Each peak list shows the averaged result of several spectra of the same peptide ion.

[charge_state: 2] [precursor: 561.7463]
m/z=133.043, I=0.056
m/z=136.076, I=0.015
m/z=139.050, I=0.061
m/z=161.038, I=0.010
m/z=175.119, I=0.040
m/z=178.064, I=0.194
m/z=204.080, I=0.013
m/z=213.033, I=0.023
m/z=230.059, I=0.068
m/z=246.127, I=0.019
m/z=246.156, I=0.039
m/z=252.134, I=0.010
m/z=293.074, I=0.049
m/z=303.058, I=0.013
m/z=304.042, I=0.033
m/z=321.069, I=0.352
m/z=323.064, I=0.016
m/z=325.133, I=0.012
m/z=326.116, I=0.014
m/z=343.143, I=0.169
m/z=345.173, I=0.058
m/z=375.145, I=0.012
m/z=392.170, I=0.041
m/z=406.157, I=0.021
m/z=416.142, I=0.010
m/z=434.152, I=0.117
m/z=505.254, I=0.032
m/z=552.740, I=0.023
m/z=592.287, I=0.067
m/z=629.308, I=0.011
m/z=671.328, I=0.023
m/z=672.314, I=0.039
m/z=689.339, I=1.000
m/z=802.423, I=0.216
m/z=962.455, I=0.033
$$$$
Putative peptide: C(+57.02)C(+57.02)LPSLGC(+57.02)R
Certainty: 99%
Mods: carbamidomethylation on C1, carbamidomethylation on C2 and carbamidomethylation on C8; Monoisotopic mass: 1121.4780 Da; Share of listed intensity explained: 76%; Protein match: Keratin, type I cuticular Ha4 (KRT34, O76011); Position in protein: 5-13; Residues the ladder does not order: G7-C8
Interpreted peaks:
- 133.04: a1
- 175.12: y1
- 293.07: a2
- 303.06: b2-H2O
- 321.07: b2
- 345.17: y6^2
- 375.15: y3-NH3
- 392.17: y3
- 406.16: a3
- 416.14: b3-H2O
- 434.15: b3
- 505.25: y4
- 552.74: precursor-H2O^2
- 592.29: y5
- 671.33: y6-H2O
- 672.31: y6-NH3
- 689.34: y6
- 802.42: y7
- 962.46: y8

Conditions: The sample material stems from Homo sapiens. Acquired with HCD fragmentation.